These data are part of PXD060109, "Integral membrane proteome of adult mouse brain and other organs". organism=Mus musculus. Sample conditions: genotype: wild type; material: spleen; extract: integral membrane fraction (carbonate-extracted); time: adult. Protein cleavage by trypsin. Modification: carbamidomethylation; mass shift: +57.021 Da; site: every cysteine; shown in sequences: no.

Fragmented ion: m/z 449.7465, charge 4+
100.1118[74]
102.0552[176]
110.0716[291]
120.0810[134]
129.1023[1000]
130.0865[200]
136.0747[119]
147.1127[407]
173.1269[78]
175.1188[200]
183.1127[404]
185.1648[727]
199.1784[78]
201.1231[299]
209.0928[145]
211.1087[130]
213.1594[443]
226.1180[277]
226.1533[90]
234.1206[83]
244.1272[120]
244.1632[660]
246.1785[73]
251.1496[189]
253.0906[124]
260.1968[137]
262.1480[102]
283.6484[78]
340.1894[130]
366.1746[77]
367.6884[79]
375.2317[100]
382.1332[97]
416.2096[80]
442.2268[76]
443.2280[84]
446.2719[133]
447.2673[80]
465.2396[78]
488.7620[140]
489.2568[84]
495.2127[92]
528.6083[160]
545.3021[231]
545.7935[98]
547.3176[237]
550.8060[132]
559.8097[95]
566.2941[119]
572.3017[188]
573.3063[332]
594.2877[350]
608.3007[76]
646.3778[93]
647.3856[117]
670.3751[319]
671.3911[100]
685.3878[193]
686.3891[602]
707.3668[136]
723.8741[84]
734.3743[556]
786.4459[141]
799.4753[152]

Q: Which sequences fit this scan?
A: VLHDEILNKPM[+15.9949]ETLK
P(correct): 99%
Lower-ranked matches: n/a

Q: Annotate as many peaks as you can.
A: 102.06 is immonium E; 110.07 is immonium H; 129.10 is y1-H2O; 130.09 is y1-NH3; 147.11 is y1; 185.16 is a2; 213.16 is b2; 260.20 is y2; 366.17 is internal-LHD; 367.69 is y6(2+); 382.13 is internal-HDE; 465.24 is b4; 488.76 is y8(2+); 528.61 is y13(3+); 545.30 is y9(2+); 566.29 is a5; 594.29 is b5; 670.38 is y6-CH4SO; 707.37 is b6; 723.87 is y12(2+); 734.37 is y6

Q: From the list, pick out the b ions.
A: b2, b4, b5 and b6.

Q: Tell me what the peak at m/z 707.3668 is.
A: m/z 707.3668 is identified as b6, representing the first 6 residues (VLHDEI), charge 1+.

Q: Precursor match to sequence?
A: Referenced to the computed m/z of 449.7460, the error is +1.1 ppm.

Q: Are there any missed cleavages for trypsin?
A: It has none.